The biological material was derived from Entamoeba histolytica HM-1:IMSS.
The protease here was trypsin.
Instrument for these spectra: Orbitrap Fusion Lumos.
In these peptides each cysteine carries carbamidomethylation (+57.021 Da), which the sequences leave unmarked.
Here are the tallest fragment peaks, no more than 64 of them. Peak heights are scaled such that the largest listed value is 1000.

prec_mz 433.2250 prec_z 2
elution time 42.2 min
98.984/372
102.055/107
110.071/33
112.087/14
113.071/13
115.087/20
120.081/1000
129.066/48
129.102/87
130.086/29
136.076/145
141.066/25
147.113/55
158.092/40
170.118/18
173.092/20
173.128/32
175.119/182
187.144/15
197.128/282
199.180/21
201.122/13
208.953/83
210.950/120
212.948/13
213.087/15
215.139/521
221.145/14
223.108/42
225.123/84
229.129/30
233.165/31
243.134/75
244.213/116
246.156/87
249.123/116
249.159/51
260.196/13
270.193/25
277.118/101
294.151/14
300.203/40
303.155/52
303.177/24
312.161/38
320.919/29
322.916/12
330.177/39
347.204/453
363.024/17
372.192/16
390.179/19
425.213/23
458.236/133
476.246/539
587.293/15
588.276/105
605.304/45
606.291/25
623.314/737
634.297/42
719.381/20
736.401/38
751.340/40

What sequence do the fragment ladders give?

The precursor appears at m/z 433.2250 with charge 2+; its neutral mass is 864.435 Da.

The y ions, taken from the C-terminus, build up from water plus a proton (19.018):
y1 175.119: +156.101 = R
y2 246.156: +71.037 = A
y3 347.204: +101.048 = T
y4 476.246: +129.042 = E
y5 623.314: +147.068 = F
y6 736.401: +113.087 = L/I
Gap from the last y ion to MH+: 129.04 = E

The peptide matched here is ELFETAR; its mass is calculated as 864.434 Da. The mass differences alone cannot distinguish L from I.

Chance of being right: 0.99
What each peak is:
175.12	y_1
246.16	y_2
347.20	y_3
476.25	y_4
623.31	y_5
312.16	y_5++
736.40	y_6
243.13	b_2
158.09	y_1-NH3
229.13	y_2-NH3
330.18	y_3-NH3
458.24	y_4-H2O
605.30	y_5-H2O
606.29	y_5-NH3
303.16	y_5-H2O++
225.12	b_2-H2O
372.19	b_3-H2O
102.06	a_1
215.14	a_2
173.09	TA internal
249.12	FE-CO internal
277.12	FE internal
112.09	imm(R-NH3)
120.08	imm(F)